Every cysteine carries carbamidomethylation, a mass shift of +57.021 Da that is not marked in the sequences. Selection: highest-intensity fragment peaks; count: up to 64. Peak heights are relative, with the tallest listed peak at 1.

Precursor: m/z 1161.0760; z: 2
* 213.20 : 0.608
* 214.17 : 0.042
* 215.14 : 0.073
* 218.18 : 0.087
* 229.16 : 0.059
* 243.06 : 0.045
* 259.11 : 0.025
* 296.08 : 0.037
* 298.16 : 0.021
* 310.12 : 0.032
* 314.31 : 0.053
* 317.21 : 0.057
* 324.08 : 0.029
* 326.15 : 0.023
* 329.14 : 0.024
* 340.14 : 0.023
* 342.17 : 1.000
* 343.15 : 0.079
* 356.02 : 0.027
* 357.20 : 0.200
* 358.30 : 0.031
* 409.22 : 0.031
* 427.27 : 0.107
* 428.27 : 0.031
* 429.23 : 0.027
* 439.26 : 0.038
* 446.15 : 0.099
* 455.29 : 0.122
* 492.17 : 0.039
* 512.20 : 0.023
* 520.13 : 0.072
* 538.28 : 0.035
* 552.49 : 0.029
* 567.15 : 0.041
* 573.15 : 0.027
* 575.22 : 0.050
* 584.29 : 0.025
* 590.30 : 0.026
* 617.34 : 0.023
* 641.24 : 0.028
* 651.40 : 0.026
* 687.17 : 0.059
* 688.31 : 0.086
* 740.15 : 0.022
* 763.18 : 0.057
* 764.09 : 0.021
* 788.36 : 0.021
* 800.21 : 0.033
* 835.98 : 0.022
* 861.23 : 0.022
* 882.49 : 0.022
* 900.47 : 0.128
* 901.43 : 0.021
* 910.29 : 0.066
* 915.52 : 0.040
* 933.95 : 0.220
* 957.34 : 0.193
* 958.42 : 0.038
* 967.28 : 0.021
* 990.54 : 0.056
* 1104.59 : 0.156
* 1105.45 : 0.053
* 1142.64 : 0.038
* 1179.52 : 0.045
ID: IVEIPVCYGGEFGPDLEEVAK
Confidence: 0.99
Competing matches: -
Modified residues: only the fixed ones | Calculated monoisotopic mass: 2320.1297 Da | Precursor error: +3.3 ppm | Matched intensity: 64% | Bond coverage: 13 of 20 | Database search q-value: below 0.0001 | Source protein: 5-oxoprolinase subunit B (pxpB, P60495) | Residues: 101-121 | Neutral mass: 2320.137 Da | Order not shown by the fragments: I1-V2, P5-V6, C7-G10, P14-D15, A20-K21
Labelled peaks: b2+ (213.20) | y2+ (218.18) | y3+ (317.21) | b3+ (342.17) | a4+ (427.27) | y4+ (446.15) | b4+ (455.29) | y5+ (575.22) | y11++ (617.34) | b6+ (651.40) | y6+ (688.31) | y8-H2O+ (882.49) | y8+ (900.47) | y8+ isotope (901.43) | y17++ (933.95) | y9+ (957.34) | y9+ isotope (958.42) | y18++ (990.54) | y10+ (1104.59) | y10+ isotope (1105.45)

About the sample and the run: The specimen is from Bacillus subtilis subsp. subtilis NCIB 3610 = ATCC 6051 = DSM 10. Proteins were proteolysed with trypsin. Ion dissociation was performed by HCD. Low-resolution MS/MS; allow 0.5 m/z on fragment masses.